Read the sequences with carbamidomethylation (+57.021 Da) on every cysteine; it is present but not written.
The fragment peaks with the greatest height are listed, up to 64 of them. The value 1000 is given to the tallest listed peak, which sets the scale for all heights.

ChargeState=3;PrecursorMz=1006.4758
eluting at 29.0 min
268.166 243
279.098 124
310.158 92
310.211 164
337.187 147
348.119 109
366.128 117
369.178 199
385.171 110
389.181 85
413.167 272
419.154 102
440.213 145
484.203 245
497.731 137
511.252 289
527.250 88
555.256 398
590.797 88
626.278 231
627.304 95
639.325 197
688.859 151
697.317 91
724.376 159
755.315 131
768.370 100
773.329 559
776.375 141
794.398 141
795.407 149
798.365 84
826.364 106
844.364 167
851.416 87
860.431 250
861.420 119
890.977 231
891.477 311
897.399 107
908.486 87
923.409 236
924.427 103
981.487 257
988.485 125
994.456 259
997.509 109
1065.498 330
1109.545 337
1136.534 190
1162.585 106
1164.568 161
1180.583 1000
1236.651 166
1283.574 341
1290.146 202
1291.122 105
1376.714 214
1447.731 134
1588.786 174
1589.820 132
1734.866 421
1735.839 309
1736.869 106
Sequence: GPLVEMK(bio)GAAPVASAEPAAEAAPEGEAAAE
Confidence: 25%
Alternative assignments: n/a
Ions assigned: 268.166 -> b3+, 310.211 -> internal PLV, 369.178 -> internal AEPA, 385.171 -> internal SAEP, 413.167 -> internal PEGE, 440.213 -> internal PAAEA, 484.203 -> internal PEGEA, 511.252 -> b8-NH3++, 590.797 -> b10++, 639.325 -> b11++, 688.859 -> b12++, 724.376 -> b13++, 755.315 -> y8-H2O+, 773.329 -> y8+, 794.398 -> b15-H2O++, 826.364 -> y9-H2O+, 844.364 -> y9+, 897.399 -> y10-H2O+, 981.487 -> b7+, 1109.545 -> b9+, 1162.585 -> b10-H2O+, 1180.583 -> b10+, 1283.574 -> y14+, 1376.714 -> b12+, 1447.731 -> b13+, 1588.786 -> b15-NH3+, 1734.866 -> b16+

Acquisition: The origin of the sample is Myxococcus xanthus. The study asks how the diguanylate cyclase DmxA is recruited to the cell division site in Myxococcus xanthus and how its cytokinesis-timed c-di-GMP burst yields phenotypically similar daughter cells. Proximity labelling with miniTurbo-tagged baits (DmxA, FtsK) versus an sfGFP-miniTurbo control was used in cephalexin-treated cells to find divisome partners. Sample conditions: material: cells; treatment: biotin 100 µM and cephalexin 35 µg/ml; time: 4 h; medium: 1% CTT liquid medium; extract: streptavidin enrichment of biotinylated proteins, on-bead tryptic digest. The peptides result from digestion with trypsin. The mass spectrometer used was Orbitrap Exploris 480, with HCD as the fragmentation method.